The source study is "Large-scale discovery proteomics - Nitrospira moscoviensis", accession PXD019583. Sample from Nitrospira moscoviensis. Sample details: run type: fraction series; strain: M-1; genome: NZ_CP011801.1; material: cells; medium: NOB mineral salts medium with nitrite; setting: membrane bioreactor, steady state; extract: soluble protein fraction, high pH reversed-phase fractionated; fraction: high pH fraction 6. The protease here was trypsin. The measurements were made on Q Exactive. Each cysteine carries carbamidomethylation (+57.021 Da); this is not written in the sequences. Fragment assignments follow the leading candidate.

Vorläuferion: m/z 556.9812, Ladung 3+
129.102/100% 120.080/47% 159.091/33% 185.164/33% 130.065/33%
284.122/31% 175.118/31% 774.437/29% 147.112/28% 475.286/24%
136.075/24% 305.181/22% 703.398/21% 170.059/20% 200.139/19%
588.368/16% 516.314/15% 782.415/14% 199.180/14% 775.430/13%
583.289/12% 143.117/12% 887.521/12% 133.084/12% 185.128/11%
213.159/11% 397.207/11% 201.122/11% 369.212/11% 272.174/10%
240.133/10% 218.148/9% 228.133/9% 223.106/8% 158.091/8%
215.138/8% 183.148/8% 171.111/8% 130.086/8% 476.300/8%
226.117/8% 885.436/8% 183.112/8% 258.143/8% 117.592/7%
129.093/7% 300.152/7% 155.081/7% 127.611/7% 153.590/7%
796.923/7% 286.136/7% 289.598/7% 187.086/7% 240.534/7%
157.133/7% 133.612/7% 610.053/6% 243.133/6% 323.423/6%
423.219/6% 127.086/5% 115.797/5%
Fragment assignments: y1 = 147.112, y2 = 218.148, y3 = 305.181, y5 = 475.286, y6 = 588.368, y7 = 703.398, y8 = 774.437, y9 = 887.521, b2 = 200.139, b7 = 782.415, y1-H2O = 129.102, y1-NH3 = 130.086, y2-NH3 = 201.122, b2-NH3 = 183.112, int(GLS-H2O) = 240.133, int(GLS) = 258.143, int(PGE) = 284.122, int(GEI) = 300.152, int(PGEI) = 397.207, int(PGEIW) = 583.289, imm. W = 159.091
Candidates, best first:
#1 AKPGEIWLADLGLSAK (confidence 99%)
Modifications: none | Precursor mass error: -1.7 ppm | From protein: Type II toxin-antitoxin system PemK/MazF family toxin (NITMOv2_2691, A0A0K2GER0) | Protein positions: 3-18 | Residues the ladder does not order: A1-K2, P3-W7, G12-L13